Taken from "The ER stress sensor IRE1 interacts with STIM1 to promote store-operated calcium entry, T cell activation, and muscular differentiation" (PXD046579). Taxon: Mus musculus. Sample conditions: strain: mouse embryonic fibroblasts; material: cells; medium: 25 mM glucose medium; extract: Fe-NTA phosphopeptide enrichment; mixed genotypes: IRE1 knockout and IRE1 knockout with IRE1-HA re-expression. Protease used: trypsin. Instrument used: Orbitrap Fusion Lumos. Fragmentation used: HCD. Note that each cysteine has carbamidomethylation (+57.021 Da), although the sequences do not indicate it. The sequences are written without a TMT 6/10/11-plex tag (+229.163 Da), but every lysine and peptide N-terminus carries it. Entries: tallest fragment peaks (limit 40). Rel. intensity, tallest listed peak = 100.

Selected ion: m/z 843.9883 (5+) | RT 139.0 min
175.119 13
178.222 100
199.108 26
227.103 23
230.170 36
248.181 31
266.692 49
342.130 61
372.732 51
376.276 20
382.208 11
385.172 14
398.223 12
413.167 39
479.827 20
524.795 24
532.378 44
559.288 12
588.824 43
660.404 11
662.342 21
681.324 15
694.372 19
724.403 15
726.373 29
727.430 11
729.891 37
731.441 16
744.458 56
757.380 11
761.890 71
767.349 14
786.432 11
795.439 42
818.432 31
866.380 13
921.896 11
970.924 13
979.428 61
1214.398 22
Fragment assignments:
m/z 175.119: y1
m/z 532.378: y2
m/z 266.692: y2^2
m/z 744.458: y4
m/z 372.732: y4^2
m/z 559.288: y7^2
m/z 681.324: y9^2
m/z 767.349: y11^2
m/z 724.403: b4
m/z 795.439: b5
m/z 398.223: b5^2
m/z 524.795: b8^2
m/z 588.824: b9^2
m/z 662.342: b10^2
m/z 726.373: b11^2
m/z 761.890: b12^2
m/z 818.432: b13^2
m/z 727.430: y4-17
m/z 866.380: y13-98^2
m/z 979.428: y15-98^2
m/z 660.404: b4-64
m/z 731.441: b5-64
m/z 199.108: PE-28 internal
m/z 227.103: PE internal
m/z 342.130: PED internal
m/z 382.208: PGVQ internal
m/z 413.167: PEDA internal
m/z 230.170: intact tag
Proposed sequence: M(+15.99)LPHAPGVQM(+15.99)QAIPEDAIPEES(+79.97)GDEDEEDPDKR
Estimated confidence: 0.99
Theoretical neutral mass: 4214.9067 Da | Bond coverage: 14 of 32 | Protein: Histone deacetylase 1 (Hdac1, O09106) | Position in protein: 372-404 | Order not fixed by the main ion series: M1-H4, P6-V8, P14-S22, G23-D24, E25-D26, E27-D29, P30-D31